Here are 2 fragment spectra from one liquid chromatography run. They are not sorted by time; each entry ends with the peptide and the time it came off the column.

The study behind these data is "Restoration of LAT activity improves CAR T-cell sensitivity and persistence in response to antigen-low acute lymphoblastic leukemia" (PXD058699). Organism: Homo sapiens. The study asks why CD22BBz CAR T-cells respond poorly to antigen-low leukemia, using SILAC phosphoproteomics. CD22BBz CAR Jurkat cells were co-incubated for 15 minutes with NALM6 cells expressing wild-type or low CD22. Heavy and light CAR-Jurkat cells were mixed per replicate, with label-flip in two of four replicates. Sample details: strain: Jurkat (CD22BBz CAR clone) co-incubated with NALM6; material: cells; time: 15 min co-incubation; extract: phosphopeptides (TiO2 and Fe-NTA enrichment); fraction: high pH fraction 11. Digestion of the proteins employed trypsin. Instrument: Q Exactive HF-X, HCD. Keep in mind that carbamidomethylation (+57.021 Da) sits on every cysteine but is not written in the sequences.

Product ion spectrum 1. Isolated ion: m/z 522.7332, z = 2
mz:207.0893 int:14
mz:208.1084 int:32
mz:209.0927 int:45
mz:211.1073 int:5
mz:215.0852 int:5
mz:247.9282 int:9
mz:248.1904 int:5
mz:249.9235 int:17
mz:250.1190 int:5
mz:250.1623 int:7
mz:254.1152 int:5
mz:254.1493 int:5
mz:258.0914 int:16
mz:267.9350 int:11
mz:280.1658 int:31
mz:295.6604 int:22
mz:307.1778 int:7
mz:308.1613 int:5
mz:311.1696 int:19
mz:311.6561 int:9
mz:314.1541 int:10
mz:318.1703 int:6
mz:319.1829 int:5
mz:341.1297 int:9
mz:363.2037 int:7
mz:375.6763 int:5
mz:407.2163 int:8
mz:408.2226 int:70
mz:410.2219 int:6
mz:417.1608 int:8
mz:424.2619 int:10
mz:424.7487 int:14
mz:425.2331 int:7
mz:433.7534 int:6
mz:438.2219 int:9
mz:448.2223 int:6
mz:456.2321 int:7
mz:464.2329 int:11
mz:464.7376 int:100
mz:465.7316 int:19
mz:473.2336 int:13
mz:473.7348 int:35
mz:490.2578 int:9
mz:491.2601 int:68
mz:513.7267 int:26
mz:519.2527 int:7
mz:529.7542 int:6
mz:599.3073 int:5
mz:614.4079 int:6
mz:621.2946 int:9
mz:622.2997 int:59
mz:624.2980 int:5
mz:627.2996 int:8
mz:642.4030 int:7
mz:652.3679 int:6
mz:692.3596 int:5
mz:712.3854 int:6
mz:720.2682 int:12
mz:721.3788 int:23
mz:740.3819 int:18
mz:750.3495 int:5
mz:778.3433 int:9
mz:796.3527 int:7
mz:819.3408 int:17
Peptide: QPVMT(+79.97)PCK(+4.03) (prob. 0.99)
Fragment matches: b2-H2O at 208.1084 | b2-NH3 at 209.0927 | internal PC at 258.0914 | b3-H2O at 307.1778 | b3-NH3 at 308.1613 | y2 at 311.1696 | y5-H3PO4²⁺ at 311.6561 | y3 at 408.2226 | b4-H2O at 438.2219 | b4 at 456.2321 | precursor-H3PO4²⁺ at 473.7348 | y4-H3PO4 at 491.2601 | precursor-H2O²⁺ at 513.7267 | y5-H3PO4 at 622.2997 | y5 at 720.2682 | y6-H3PO4 at 721.3788 | b7-H3PO4 at 796.3527 | y6 at 819.3408
Recorded at 31.4 min

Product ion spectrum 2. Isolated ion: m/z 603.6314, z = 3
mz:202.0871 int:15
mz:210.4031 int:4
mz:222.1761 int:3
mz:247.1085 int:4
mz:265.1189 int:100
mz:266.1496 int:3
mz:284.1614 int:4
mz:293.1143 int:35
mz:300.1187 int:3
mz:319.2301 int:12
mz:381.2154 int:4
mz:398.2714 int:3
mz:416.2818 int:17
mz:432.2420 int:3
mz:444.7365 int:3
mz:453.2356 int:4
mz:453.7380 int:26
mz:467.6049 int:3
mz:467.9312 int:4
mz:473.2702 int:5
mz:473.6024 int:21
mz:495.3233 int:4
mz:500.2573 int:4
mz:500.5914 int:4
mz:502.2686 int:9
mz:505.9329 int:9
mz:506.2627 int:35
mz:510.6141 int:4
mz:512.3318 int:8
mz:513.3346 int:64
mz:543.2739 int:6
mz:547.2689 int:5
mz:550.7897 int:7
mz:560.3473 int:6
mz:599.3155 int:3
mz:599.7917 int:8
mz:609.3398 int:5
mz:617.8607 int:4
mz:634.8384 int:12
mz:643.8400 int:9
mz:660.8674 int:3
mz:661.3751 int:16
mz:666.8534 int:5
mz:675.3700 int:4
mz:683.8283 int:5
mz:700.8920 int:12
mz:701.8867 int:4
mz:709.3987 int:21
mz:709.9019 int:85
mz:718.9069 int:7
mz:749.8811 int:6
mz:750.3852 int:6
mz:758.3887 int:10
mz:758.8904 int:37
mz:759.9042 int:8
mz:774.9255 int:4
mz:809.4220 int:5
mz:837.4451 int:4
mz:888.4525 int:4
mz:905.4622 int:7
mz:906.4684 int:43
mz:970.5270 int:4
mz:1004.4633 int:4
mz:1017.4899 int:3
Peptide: YEPSDK(+4.03)DR(+6.02)QS(+79.97)PPPAK(+4.03) (prob. 0.99)
Fragment matches: y2 at 222.1761 | a2 at 265.1189 | internal PPA at 266.1496 | b2 at 293.1143 | internal PSD at 300.1187 | y3 at 319.2301 | y4-H2O at 398.2714 | y4 at 416.2818 | internal PSDK(+4.03) at 432.2420 | y13³⁺ at 506.2627 | y5 at 513.3346 | y9²⁺ at 543.2739 | internal PSDK(+4.03)D at 547.2689 | y10-H3PO4²⁺ at 560.3473 | b10-H3PO4²⁺ at 599.7917 | y10²⁺ at 609.3398 | y11-H3PO4²⁺ at 617.8607 | y12-H3PO4²⁺ at 661.3751 | y11²⁺ at 666.8534 | y13-H3PO4²⁺ at 709.9019 | y13-H2O²⁺ at 749.8811 | y13-NH3²⁺ at 750.3852 | y13²⁺ at 758.8904 | y8 at 970.5270
Recorded at 25.2 min